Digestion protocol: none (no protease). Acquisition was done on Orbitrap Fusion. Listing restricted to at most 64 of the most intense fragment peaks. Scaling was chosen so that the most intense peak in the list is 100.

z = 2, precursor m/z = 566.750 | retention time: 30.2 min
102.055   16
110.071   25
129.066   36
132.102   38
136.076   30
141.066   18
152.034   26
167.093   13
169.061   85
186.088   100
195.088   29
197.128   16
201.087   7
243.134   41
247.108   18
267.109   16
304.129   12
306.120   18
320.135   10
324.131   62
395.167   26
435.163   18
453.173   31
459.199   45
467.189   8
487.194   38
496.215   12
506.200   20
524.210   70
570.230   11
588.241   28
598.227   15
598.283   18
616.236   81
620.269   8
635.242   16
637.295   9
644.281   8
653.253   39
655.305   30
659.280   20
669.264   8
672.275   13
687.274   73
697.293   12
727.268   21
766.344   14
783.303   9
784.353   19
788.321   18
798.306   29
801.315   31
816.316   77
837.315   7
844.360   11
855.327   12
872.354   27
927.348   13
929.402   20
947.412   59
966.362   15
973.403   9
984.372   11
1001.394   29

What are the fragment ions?
mz,ion
132.102,y1 +L
598.283,y5
655.305,y6 +G
784.353,y7 +E
947.412,y8 +Y
186.088,b2 +GQ
672.275,b6
801.315,b7 +E
872.354,b8 +A
1001.394,b9 +E
243.134,y2-18
637.295,y6-18
766.344,y7-18
929.402,y8-18
169.061,b2-17
783.303,b7-18
855.327,b8-17
984.372,b9-17
644.281,a6
844.360,a8
973.403,a9
306.120,internal EGH-18
324.131,internal EGH
395.167,internal GHEA
453.173,internal EGHE
467.189,internal HEAE
487.194,internal YEGH
102.055,Imm-E
110.071,Imm-H
136.076,Imm-Y

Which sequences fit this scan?
GQYEGHEAEL (prob. 99%)

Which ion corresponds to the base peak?
The m/z 186.088 peak is b2, meaning the first 2 residues (GQ), charge 1+.